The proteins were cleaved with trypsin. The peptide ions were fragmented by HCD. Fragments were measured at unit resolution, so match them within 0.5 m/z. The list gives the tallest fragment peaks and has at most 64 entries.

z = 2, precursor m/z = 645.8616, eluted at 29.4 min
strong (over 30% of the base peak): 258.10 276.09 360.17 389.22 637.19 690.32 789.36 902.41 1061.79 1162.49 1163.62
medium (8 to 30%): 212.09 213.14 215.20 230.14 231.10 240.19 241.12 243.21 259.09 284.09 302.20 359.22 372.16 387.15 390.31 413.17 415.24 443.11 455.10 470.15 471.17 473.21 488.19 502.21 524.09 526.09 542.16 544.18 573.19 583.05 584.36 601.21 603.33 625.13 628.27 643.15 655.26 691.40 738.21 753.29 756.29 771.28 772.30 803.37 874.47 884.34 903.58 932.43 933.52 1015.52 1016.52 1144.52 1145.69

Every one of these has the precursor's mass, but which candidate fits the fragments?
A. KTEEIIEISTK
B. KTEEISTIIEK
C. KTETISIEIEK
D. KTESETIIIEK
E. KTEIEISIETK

Pick B, KTEEISTIIEK. b and y ions matched: 11 for A, 19 for B, 13 for C, 13 for D and 9 for E.

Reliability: confident, 99%
Annotated peaks: 212.09 b2-H2O, 213.14 b2-NH3, 230.14 b2, 258.10 y2-H2O, 276.09 y2, 302.20 y5++, 359.22 b3, 372.16 y3-NH3, 389.22 y3, 390.31 y3 isotope, 470.15 b4-H2O, 471.17 b4-NH3, 488.19 b4, 502.21 y4, 601.21 b5, 603.33 y5, 637.19 precursor-H2O++, 690.32 y6, 691.40 y6 isotope, 771.28 b7-H2O, 789.36 b7, 803.37 y7, 884.34 b8-H2O, 902.41 b8, 903.58 b8 isotope, 932.43 y8, 933.52 y8 isotope, 1015.52 b9, 1016.52 b9 isotope, 1144.52 b10, 1145.69 b10 isotope, 1162.49 y10, 1163.62 y10 isotope